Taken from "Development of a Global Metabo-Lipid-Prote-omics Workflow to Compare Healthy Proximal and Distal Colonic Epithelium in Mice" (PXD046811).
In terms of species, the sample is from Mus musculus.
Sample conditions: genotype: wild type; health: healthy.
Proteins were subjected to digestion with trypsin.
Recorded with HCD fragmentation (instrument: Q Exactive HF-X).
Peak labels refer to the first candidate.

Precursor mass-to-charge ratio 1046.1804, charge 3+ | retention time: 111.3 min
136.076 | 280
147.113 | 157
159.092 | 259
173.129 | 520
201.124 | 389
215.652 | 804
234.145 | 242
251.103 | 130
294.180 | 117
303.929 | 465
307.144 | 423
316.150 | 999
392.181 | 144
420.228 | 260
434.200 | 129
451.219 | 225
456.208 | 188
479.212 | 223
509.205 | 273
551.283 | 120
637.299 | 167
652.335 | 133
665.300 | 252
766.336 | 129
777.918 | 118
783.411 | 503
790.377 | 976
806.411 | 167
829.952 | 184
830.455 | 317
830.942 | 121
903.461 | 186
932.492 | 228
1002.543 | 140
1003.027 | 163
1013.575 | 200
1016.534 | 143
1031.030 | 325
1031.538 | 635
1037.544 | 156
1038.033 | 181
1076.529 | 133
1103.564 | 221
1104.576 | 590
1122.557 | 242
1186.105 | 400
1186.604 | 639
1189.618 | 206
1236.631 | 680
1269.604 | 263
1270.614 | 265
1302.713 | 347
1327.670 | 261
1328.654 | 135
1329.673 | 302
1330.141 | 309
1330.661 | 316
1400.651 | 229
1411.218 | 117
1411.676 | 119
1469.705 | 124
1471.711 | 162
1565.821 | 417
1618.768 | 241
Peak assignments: 147.11 y1+ +K | 307.14 y2+ +C[Carbamidomethyl] | 420.23 y3+ +I | 806.41 y6+ +TWV | 1565.82 y13+ | 783.41 y13++ | 1031.03 y18++ | 1104.58 y19++ +F | 1186.11 y20++ +Y | 1236.63 y21++ +T | 1329.67 y22++ +W | 1411.22 y23++ +Y | 201.12 b2+ +SL | 316.15 b3+ +D | 479.21 b4+ +Y | 665.30 b5+ +W | 766.34 b6+ +T | 1103.56 y9-H2O+ | 173.13 a2+ | 451.22 a4+ | 637.30 a5+ | 392.18 internal-LDY | 136.08 immonium Y | 159.09 immonium W | 1031.54 y18++ 13C | 1186.60 y20++ 13C
ID: SLDYWTYFGSLTHPPLHESVTWVIC[Carbamidomethyl]K
Confidence in the match: probable
Lower-ranked matches: nothing close
Modifications: carbamidomethylation on C25
Chemical formula: C148H210N34O40S
Precursor error: +0.9 ppm
Matched intensity: 51%
Bonds covered: 12 of 25
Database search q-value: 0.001
Organism: Mus musculus
Measured neutral mass: 3135.519 Da
Specificity: one end was not made by the enzyme
Order not shown by the fragments: S1-L2, G9-H13, P14-V20, T21-V23